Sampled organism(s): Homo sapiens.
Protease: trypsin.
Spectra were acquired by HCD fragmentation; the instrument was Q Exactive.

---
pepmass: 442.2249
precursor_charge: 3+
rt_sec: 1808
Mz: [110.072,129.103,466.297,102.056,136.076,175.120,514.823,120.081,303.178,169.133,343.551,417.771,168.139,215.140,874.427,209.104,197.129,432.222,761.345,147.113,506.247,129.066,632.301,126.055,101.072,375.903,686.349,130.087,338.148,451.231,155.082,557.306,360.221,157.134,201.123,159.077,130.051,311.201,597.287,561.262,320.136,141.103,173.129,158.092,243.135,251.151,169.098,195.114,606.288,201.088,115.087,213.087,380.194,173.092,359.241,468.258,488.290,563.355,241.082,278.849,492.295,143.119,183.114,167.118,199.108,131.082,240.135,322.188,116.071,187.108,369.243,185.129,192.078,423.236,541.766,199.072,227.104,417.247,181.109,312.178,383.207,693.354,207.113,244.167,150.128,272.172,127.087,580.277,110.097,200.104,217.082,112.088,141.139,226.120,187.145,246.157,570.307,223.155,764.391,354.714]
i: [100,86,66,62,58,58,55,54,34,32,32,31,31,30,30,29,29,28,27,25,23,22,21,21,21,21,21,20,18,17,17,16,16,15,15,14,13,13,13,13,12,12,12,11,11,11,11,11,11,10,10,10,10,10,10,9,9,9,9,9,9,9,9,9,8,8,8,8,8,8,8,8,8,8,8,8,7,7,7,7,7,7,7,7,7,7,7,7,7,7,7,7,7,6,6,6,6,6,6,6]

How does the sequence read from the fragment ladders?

For the precursor at m/z 442.2249 in charge state 3+, the neutral mass is 1323.653 Da.

y fragments, read from the C-terminus, starting with one water and one proton (19.018):
y1 175.120: +156.102 = R
y2 246.157: +71.037 = A
y3 303.178: +57.021 = G
y4 432.222: +129.044 = E
y5 561.262: +129.040 = E
y6 632.301: +71.039 = A
y7 761.345: +129.044 = E
y8 874.427: +113.082 = L/I
Interval from the last y ion to the full peptide (MH+): 450.23 = a gap, left open

b series (read from the N-terminus; start 1.007, a proton):
b2 243.135: +242.128 = possibly E + L/I, or K + N
b4 451.231: +208.096 = possibly A + H
b6 693.354: +242.123 = possibly E + L/I, or K + N
b7 764.391: +71.037 = A

Partial sequence: {242.128}{208.096}LEAEEGAR. Leu and Ile weigh the same, so both are written L.

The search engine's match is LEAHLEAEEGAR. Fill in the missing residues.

242.128: LE, 242.127 by calculation
208.096: AH, 208.096 by calculation
Whole peptide: calculated 1323.642 Da, measured 1323.653.

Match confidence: 0.99
Assigned peaks:
ion	m/z
imm(H)	110.072
imm(E)	102.056
y1	175.120
y3	303.178
a2	215.140
y8	874.427
y4	432.222
y7	761.345
y9++	506.247
y6	632.301
internal EAH	338.148
b4	451.231
y11-H2O++	597.287
y5	561.262
internal EAH-H2O	320.136
y1-NH3	158.092
b2	243.135
y11++	606.288
internal HLE	380.194
internal AHL	322.188
a4	423.236
y10++	541.766
b6	693.354
imm(R-NH3)	112.088
b4++	226.120
y2	246.157
b7	764.391